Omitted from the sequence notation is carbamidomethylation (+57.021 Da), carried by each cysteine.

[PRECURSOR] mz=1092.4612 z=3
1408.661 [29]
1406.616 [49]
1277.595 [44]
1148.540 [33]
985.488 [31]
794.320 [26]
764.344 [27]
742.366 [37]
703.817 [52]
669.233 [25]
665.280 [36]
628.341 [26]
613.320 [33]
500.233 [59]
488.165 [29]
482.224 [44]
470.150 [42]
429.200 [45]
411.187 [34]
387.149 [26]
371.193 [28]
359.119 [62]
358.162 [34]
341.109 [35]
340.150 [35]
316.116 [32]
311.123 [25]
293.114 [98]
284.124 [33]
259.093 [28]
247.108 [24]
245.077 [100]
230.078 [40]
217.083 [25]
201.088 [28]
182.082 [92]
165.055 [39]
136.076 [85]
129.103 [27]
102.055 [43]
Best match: EDLAALEKDYEEVGVDSVEGEAEEEGGDEY
Posterior probability: 0.90
Monoisotopic mass: 3274.3685 Da; Precursor error: -2.0 ppm; Matched intensity: 77%; Bond coverage: 13 of 29; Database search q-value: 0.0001; Protein: Tubulin alpha chain (DPMN_067862, A0A9D3YY32); Position in protein: 423-452; Neutral mass: 3274.362 Da; Residues the ladder does not order: E1-D2, K8-D9, V13-E24, E25-D28
What each peak is: 102.055 = a1 | 136.076 = immonium Y | 182.082 = y1 | 201.088 = internal EA | 217.083 = a2 | 230.078 = internal GGD | 245.077 = b2 | 259.093 = internal EE | 293.114 = y2-18 | 311.123 = y2 | 316.116 = internal EGE | 340.150 = b3-18 | 358.162 = b3 | 359.119 = internal EGGD | 371.193 = internal DLAA | 387.149 = internal EGEA | 411.187 = b4-18 | 429.200 = b4 | 482.224 = b5-18 | 500.233 = b5 | 613.320 = b6 | 669.233 = y6 | 703.817 = b12^2+ | 742.366 = b7 | 985.488 = b9 | 1148.540 = b10 | 1277.595 = b11 | 1406.616 = b12

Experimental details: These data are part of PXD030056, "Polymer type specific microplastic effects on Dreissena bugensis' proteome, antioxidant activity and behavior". Taxonomy: Dreissena rostriformis bugensis. Recorded for this sample: material: digestive gland. Proteolysis was carried out with trypsin. The data come from Q Exactive HF-X.